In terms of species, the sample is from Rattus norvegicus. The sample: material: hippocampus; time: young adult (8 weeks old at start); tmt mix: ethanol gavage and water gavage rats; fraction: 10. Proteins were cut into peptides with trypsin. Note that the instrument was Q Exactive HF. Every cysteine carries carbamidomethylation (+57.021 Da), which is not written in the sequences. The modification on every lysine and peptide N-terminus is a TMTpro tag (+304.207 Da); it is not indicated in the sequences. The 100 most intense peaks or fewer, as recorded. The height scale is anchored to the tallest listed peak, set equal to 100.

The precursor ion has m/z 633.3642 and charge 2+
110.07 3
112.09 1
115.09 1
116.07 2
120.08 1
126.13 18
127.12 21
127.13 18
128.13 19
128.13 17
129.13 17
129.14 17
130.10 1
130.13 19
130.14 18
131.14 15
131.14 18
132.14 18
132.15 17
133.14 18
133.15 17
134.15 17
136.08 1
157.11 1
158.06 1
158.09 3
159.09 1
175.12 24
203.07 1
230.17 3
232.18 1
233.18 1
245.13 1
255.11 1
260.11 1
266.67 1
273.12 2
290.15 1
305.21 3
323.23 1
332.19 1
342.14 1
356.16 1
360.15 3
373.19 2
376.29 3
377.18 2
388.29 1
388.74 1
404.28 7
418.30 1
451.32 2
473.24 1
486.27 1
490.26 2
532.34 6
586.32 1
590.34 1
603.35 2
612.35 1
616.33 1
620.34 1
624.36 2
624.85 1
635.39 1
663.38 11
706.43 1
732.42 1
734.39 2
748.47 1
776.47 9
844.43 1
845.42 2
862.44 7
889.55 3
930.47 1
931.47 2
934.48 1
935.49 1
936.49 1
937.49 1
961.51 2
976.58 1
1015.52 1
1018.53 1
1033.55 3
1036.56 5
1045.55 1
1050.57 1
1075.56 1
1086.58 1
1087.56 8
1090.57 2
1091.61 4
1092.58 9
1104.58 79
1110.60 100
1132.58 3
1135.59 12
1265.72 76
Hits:
* VQMLLSDR [99%]
Error: +0.4 ppm
Share of listed intensity explained: 64%
Bond coverage: 7 of 7
From protein: Pre-mRNA-processing-splicing factor 8 (Prpf8, G3V6H2)
Position in protein: 2259-2266
Organism: Rattus norvegicus
Observed mass: 1264.714 Da
Residues whose order the peaks leave open: none
Peak annotations:
175.12 → y(1)
290.15 → y(2)
377.18 → y(3)
490.26 → y(4)
603.35 → y(5)
734.39 → y(6)
862.44 → y(7)
404.28 → b(1)
532.34 → b(2)
663.38 → b(3)
776.47 → b(4)
889.55 → b(5)
976.58 → b(6)
1091.61 → b(7)
157.11 → y(1)-H2O
158.09 → y(1)-NH3
273.12 → y(2)-NH3
360.15 → y(3)-NH3
473.24 → y(4)-NH3
586.32 → y(5)-NH3
844.43 → y(7)-H2O
845.42 → y(7)-NH3
376.29 → a(1)
635.39 → a(3)
748.47 → a(4)
624.36 → precursor-H2O²⁺
1265.72 → precursor
373.19 → internal QML
486.27 → internal QMLL
112.09 → imm(R-NH3)
305.21 → intact tag
126.13 → reporter
127.12 → reporter
127.13 → reporter
128.13 → reporter
128.13 → reporter
129.13 → reporter
129.14 → reporter
130.13 → reporter
130.14 → reporter
131.14 → reporter
131.14 → reporter
132.14 → reporter
132.15 → reporter
133.14 → reporter
133.15 → reporter
134.15 → reporter